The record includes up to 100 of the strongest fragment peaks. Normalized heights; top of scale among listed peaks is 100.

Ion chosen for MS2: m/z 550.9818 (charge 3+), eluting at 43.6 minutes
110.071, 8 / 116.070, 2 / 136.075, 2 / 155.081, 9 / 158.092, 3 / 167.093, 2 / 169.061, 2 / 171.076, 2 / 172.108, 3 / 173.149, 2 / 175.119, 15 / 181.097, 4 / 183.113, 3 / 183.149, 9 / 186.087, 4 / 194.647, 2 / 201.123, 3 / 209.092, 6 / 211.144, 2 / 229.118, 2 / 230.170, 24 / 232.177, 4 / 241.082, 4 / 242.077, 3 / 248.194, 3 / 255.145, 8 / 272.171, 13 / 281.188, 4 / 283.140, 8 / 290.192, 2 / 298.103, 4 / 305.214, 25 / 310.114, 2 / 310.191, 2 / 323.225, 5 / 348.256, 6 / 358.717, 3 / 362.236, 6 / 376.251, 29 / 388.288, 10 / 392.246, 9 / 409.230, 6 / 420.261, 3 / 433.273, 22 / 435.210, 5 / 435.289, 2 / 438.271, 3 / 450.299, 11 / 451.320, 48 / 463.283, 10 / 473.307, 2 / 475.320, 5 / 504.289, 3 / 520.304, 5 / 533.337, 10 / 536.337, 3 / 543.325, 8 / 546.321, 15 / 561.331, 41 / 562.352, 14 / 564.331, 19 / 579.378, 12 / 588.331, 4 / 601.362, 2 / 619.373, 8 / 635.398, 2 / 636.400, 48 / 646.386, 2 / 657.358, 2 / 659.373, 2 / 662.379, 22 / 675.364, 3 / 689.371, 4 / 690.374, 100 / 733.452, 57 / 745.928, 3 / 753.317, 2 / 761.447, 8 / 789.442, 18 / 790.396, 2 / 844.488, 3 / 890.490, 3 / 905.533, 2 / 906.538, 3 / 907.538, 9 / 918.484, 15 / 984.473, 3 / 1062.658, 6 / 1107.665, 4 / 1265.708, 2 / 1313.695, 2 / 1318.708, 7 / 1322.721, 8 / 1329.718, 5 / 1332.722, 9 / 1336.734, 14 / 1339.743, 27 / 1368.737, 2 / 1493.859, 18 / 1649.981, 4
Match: [+304.2071]-AGQEVEPGQK[+304.2071] (99%)
PTMs: a TMTpro tag on the N-terminus and a TMTpro tag on K10
Elemental formula: C59[13C]14H121N15[15N]4O23
Monoisotopic mass: 1649.9234 Da
Explained intensity: 57%
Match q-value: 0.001
Taxon: Mus musculus
Measured neutral mass: 1649.924 Da
Residues the ladder does not order: none
Peak labels: 451.320 y1; 579.378 y2; 290.192 y2^2; 636.400 y3; 733.452 y4; 376.251 b1; 433.273 b2; 561.331 b3; 690.374 b4; 789.442 b5; 918.484 b6; 562.352 y2-NH3; 619.373 y3-NH3; 310.191 y3-NH3^2; 358.717 y4-NH3^2; 844.488 y5-H2O; 543.325 b3-H2O; 348.256 a1; 533.337 a3; 662.379 a4; 761.447 a5; 890.490 a6; 155.081 int. PG; 158.092 int. GQ-CO; 186.087 int. GQ; 201.123 int. EV-CO; 229.118 int. EV; 283.140 int. PGQ; 305.214 cleaved tag

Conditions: The sample was prepared from Mus musculus. Enzyme: trypsin. The spectra were recorded on Orbitrap Fusion Lumos.